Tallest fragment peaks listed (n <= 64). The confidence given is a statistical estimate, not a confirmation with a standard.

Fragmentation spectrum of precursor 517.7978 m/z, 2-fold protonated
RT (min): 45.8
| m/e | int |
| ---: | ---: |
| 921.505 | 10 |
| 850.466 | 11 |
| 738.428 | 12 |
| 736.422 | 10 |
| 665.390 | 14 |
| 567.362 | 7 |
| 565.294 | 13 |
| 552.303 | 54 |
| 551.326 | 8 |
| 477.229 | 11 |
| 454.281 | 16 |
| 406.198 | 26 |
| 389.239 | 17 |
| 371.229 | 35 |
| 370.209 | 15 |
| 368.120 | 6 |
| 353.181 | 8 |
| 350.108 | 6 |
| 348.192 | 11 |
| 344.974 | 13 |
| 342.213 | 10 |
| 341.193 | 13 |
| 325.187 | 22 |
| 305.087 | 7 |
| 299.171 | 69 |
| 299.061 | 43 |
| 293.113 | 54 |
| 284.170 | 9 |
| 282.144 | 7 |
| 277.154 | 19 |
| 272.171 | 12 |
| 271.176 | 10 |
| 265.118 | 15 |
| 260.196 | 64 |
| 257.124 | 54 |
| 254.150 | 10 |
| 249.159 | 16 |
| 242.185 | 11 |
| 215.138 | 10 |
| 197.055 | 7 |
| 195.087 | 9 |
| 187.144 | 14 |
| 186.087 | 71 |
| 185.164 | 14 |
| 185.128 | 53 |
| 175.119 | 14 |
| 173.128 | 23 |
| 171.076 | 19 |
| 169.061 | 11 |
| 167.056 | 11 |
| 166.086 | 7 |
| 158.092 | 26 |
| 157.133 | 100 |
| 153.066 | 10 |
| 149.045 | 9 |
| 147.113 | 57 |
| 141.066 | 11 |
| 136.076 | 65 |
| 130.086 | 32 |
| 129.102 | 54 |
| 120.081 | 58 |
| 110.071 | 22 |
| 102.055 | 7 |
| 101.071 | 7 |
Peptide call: IANAIYELK (99%)
PTMs: none
Elemental formula: C48H79N11O14
Calculated monoisotopic mass: 1033.5808 Da
Precursor mass error: +0.2 ppm
Bonds covered: 8 of 8
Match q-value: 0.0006
Neutral mass: 1033.581 Da
What each peak is:
102.06: imm. E
129.10: y1-H2O
130.09: y1-NH3
136.08: imm. Y
147.11: y1
157.13: a2
158.09: internal AN-CO
185.13: b2
186.09: internal AN
242.19: y2-H2O
249.16: internal IY-CO
257.12: internal ANA
260.20: y2
265.12: internal YE-CO
271.18: a3
277.15: internal IY
282.14: b3-NH3
293.11: internal YE
299.17: b3
342.21: a4
348.19: internal AIY
353.18: b4-NH3
370.21: b4
371.23: y3-H2O
389.24: y3
406.20: internal IYE
552.30: y4
665.39: y5
736.42: y6
850.47: y7
921.51: y8

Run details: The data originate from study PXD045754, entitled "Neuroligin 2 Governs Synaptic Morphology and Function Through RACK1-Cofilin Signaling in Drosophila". Sample organism: Drosophila melanogaster. Sample conditions: extract: affinity pull-down. The protease used was trypsin. Run on Q Exactive, fragmented with HCD.